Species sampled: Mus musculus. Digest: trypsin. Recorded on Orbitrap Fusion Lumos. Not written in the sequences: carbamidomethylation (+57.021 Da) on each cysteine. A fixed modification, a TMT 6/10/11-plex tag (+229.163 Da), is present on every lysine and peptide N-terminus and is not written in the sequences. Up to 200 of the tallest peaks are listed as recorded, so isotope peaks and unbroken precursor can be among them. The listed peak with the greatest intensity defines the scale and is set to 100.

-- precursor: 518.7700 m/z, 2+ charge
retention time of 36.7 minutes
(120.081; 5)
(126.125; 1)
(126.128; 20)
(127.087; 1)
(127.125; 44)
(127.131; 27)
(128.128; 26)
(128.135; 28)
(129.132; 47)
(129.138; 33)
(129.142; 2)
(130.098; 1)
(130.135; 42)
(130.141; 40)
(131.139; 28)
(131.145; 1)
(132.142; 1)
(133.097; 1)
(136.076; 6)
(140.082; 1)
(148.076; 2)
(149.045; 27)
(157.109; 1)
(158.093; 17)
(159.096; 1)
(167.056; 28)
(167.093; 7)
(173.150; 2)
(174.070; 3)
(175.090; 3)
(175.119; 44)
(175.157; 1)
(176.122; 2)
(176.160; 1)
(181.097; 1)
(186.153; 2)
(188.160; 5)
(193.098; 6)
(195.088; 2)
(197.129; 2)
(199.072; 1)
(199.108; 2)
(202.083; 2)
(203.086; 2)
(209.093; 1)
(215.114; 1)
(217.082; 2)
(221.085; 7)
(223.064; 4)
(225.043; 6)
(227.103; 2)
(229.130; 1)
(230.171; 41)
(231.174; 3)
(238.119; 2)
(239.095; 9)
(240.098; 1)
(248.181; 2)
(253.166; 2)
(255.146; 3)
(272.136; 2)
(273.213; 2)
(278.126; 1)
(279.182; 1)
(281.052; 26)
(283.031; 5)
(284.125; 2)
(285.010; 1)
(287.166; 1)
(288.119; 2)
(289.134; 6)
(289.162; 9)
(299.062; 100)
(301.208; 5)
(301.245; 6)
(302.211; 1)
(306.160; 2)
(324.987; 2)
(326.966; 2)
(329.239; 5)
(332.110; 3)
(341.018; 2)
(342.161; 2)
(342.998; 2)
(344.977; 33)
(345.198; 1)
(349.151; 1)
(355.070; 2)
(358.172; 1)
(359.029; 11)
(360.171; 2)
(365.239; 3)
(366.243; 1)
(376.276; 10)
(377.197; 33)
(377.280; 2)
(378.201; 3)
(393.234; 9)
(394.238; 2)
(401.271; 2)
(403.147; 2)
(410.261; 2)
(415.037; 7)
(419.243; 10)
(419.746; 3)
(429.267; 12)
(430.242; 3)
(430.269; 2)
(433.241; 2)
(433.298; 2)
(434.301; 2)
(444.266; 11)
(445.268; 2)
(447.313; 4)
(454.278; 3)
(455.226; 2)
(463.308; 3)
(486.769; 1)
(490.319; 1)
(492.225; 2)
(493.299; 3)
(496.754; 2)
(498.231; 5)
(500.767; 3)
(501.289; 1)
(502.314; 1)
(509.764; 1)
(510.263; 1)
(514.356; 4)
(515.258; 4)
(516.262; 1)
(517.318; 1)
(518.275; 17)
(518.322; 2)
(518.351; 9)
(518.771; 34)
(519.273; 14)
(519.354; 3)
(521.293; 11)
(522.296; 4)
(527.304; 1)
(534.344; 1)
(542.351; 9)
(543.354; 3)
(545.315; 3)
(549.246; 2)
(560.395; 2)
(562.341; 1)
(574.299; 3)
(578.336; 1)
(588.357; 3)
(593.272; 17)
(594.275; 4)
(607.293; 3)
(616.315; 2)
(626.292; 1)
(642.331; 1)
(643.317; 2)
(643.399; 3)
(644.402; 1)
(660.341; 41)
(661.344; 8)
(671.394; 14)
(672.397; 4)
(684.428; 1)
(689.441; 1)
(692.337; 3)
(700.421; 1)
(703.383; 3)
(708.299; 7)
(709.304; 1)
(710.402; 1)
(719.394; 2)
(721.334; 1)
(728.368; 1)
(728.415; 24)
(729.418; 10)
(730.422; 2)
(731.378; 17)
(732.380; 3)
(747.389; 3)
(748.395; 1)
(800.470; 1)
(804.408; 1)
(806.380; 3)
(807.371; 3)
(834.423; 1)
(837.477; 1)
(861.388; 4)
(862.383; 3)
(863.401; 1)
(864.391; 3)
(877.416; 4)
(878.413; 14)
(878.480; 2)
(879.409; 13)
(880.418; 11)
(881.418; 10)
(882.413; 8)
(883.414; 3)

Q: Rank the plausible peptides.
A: VN(deam)TDAMR
Probability: 0.99

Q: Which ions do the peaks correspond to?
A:
- tag reporter, 126.125
- tag reporter, 126.128
- tag reporter, 127.125
- tag reporter, 127.131
- tag reporter, 128.128
- tag reporter, 128.135
- tag reporter, 129.132
- tag reporter, 129.138
- tag reporter, 129.142
- tag reporter, 130.135
- tag reporter, 130.141
- tag reporter, 131.139
- tag reporter, 131.145
- tag reporter M+1, 132.142
- y1-H2O, 157.109
- y1-NH3, 158.093
- y1-NH3 M+1, 159.096
- y1, 175.119
- y1 M+1, 176.122
- cleaved tag, 230.171
- cleaved tag M+1, 231.174
- internal TDA, 288.119
- y2-NH3, 289.134
- a1, 301.245
- y2, 306.160
- b1, 329.239
- internal N(deam)TD, 332.110
- y3-NH3, 360.171
- y3, 377.197
- y3 M+1, 378.201
- internal N(deam)TDA, 403.147
- b2, 444.266
- b2 M+1, 445.268
- y4, 492.225
- parent-H2O(2+), 509.764
- parent-H2O(2+) M+1, 510.263
- parent(2+), 518.771
- parent(2+) M+1, 519.273
- b3-H2O, 527.304
- b3, 545.315
- y5, 593.272
- y5 M+1, 594.275
- b4-H2O, 642.331
- b4-NH3, 643.317
- b4, 660.341
- b4 M+1, 661.344
- a5, 703.383
- y6, 708.299
- y6 M+1, 709.304
- b5, 731.378
- b5 M+1, 732.380

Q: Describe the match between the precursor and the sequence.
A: The deviation from the calculated m/z of 518.7684 is +3.1 ppm.

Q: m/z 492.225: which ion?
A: The identity of the m/z 492.225 peak is y4: the last 4 residues (DAMR), charge 1+.